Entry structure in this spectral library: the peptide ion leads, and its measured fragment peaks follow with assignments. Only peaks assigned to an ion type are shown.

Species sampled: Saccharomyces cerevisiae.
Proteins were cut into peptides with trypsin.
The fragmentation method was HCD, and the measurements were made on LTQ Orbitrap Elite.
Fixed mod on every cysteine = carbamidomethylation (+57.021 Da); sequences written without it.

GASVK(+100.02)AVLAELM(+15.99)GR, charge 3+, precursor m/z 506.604
picco 379.177: 22 "y3"
picco 399.225: 14 "internal VK(+100.02)A"
picco 428.266: 13 "y4-CH4SO"
picco 486.256: 12 "internal ASVK(+100.02)"
picco 492.261: 56 "y4"
picco 525.266: 9 "b5-H2O"
picco 543.281: 13 "b5"
picco 557.308: 15 "y5-CH4SO"
picco 596.314: 15 "b6-H2O"
picco 614.319: 29 "b6"
picco 621.302: 77 "y5"
picco 692.342: 100 "y6"
picco 695.380: 24 "y12++"
picco 713.387: 29 "b7"
picco 805.425: 62 "y7"
Est. probability: 0.99